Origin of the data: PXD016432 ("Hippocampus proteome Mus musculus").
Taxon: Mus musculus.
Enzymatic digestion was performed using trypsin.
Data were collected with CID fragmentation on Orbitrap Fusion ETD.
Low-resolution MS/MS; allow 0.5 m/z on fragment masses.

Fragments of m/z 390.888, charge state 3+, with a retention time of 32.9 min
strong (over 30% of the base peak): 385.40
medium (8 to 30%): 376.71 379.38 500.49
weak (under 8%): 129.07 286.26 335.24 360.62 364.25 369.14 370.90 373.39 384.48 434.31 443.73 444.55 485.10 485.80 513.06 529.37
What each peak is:
  443.73 y8++
  500.49 y9++
Likeliest peptide: (+43.01)-KIDLSHVTSK (85%); alternatively another sequence or form (15%)
PTMs: carbamylation on the N-terminus | Chemical formula: C50H87N15O17 | Monoisotopic mass: 1169.6404 Da | Explained intensity: 9% | Cleavages seen: 2 of 9 | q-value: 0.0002 | Species: Mus musculus | Precursor neutral mass: 1169.642 Da